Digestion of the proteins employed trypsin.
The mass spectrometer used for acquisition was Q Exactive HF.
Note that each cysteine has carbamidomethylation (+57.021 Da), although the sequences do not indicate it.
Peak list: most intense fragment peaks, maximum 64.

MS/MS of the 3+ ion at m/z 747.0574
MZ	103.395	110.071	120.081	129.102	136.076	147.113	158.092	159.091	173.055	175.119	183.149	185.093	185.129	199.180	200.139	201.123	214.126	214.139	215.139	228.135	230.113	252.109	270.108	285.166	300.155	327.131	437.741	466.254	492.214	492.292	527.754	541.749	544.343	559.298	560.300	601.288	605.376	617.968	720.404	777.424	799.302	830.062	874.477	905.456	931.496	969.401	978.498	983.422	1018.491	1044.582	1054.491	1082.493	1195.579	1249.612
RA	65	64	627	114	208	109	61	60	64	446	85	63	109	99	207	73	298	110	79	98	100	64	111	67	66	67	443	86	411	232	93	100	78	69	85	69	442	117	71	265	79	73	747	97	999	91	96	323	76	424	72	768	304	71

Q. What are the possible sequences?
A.
1) IAVM[Oxidation]HNADDVILGPGDLGFLR | 0.99

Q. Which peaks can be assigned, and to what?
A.
931.496 y9
1082.493 b10
874.477 y8
120.081 imm. F
175.119 y1
437.741 y8^2
605.376 y5
1044.582 y10
492.214 b9^2
983.422 b9
1195.579 b11
777.424 y7
492.292 y4
270.108 PGD internal
185.129 b2
541.749 b10^2
466.254 y9^2
1018.491 b10-64
1054.491 a10
720.404 y6
327.131 GPGD internal
110.071 imm. H
252.109 HN internal
173.055 GD internal
158.092 y1-17